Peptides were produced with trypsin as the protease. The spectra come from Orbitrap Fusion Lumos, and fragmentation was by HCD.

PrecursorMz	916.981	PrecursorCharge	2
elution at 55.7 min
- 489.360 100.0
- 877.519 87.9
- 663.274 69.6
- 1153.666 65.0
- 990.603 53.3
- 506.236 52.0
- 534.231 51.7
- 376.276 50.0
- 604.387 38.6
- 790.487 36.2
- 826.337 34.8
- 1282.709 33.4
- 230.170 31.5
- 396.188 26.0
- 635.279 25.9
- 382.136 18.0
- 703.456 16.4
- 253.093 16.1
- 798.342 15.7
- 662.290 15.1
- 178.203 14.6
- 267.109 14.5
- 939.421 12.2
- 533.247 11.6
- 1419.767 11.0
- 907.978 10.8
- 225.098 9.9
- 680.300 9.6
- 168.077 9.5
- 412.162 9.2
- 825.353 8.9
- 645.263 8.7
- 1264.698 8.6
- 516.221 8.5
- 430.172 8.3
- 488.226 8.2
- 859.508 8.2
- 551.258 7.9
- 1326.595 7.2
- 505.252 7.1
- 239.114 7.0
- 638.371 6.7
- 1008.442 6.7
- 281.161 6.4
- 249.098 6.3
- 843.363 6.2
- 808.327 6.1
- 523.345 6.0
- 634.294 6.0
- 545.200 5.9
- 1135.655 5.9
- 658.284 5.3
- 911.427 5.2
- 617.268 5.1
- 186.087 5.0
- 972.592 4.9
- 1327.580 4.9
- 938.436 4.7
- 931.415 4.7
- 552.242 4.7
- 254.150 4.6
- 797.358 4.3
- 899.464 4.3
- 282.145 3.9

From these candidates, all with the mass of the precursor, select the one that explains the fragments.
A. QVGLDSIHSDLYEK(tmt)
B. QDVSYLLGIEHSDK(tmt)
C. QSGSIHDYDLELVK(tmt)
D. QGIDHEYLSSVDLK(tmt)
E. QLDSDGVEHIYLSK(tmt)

Answer: D (QGIDHEYLSSVDLK(tmt)). Matched fragment ions of the b and y series: 1 for A, 1 for B, 1 for C, 14 for D and 1 for E.

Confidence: 0.99
Annotated peaks: 376.276 -> y1 +K(tmt); 489.360 -> y2 +L; 604.387 -> y3 +D; 703.456 -> y4 +V; 790.487 -> y5 +S; 877.519 -> y6 +S; 990.603 -> y7 +L; 1153.666 -> y8 +Y; 1282.709 -> y9 +E; 1419.767 -> y10 +H; 186.087 -> b2 +QG; 551.258 -> b5 +IDH; 680.300 -> b6 +E; 843.363 -> b7 +Y; 859.508 -> y6-H2O; 972.592 -> y7-H2O; 1135.655 -> y8-H2O; 1264.698 -> y9-H2O; 168.077 -> b2-H2O; 281.161 -> b3-H2O; 282.145 -> b3-NH3; 396.188 -> b4-H2O; 533.247 -> b5-H2O; 534.231 -> b5-NH3; 662.290 -> b6-H2O; 663.274 -> b6-NH3; 825.353 -> b7-H2O; 826.337 -> b7-NH3; 938.436 -> b8-H2O; 939.421 -> b8-NH3; 1326.595 -> b12-H2O; 1327.580 -> b12-NH3; 907.978 -> precursor-H2O^2; 225.098 -> internal DH-CO; 239.114 -> internal HE-CO; 249.098 -> internal HE-H2O; 253.093 -> internal DH; 267.109 -> internal HE; 382.136 -> internal DHE; 412.162 -> internal HEY-H2O; 430.172 -> internal HEY; 545.200 -> internal DHEY; 230.170 -> whole tag